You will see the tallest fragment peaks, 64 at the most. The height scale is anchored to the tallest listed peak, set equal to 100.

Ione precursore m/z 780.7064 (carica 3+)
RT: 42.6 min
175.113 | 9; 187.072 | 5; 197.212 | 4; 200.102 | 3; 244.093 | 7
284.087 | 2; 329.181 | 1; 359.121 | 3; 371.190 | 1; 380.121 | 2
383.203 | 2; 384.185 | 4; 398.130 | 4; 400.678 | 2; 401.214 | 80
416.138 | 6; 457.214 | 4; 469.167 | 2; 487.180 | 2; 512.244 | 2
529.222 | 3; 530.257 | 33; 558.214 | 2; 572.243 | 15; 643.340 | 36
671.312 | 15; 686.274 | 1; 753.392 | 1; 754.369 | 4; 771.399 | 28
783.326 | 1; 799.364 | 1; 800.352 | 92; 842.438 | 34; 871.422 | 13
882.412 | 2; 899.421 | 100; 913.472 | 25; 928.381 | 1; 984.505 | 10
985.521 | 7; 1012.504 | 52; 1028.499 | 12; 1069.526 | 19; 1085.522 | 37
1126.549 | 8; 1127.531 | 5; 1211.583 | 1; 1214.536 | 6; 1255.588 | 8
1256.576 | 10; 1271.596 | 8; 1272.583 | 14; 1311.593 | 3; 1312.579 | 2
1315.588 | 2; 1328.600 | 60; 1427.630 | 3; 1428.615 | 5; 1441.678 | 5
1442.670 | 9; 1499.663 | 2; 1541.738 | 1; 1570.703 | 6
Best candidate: RQGDDVEVIGGEGDAAQLEPER (secure)
Modified residues: none | Chemical formula: C95H154N30O39 | Mass error: -0.7 ppm | Bond coverage: 16 of 21 | Taxon: Sordaria macrospora | Measured neutral mass: 2339.097 Da | Order not shown by the fragments: R1-D4, P20-R22
Labelled peaks:
* 187.07 = internal GE
* 200.10 = internal AQ
* 244.09 = internal GGE
* 359.12 = internal GEGD
* 371.19 = internal QLE
* 383.20 = y3-18
* 384.19 = y3-17
* 400.68 = b7(2+)
* 401.21 = y3
* 416.14 = internal QGDD
* 457.21 = b4
* 512.24 = y4-18
* 530.26 = y4
* 572.24 = b5
* 643.34 = y5
* 671.31 = b6
* 753.39 = y6-18
* 754.37 = y6-17
* 771.40 = y6
* 783.33 = b7-17
* 800.35 = b7
* 842.44 = y7
* 871.42 = a8
* 899.42 = b8
* 913.47 = y8
* 984.51 = a9
* 1012.50 = b9
* 1028.50 = y9
* 1069.53 = b10
* 1085.52 = y10
* 1126.55 = b11
* 1255.59 = b12
* 1271.60 = y12
* 1328.60 = y13
* 1427.63 = b14
* 1441.68 = y14

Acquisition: This one is from Sordaria macrospora. Sample details: strain: R19027 (wild type); genotype: wild type; genome: PRJNA391581; material: mycelium; time: 7 days; medium: BMM liquid medium; method: trypsin digestion, pH 8. Cleaved with trypsin.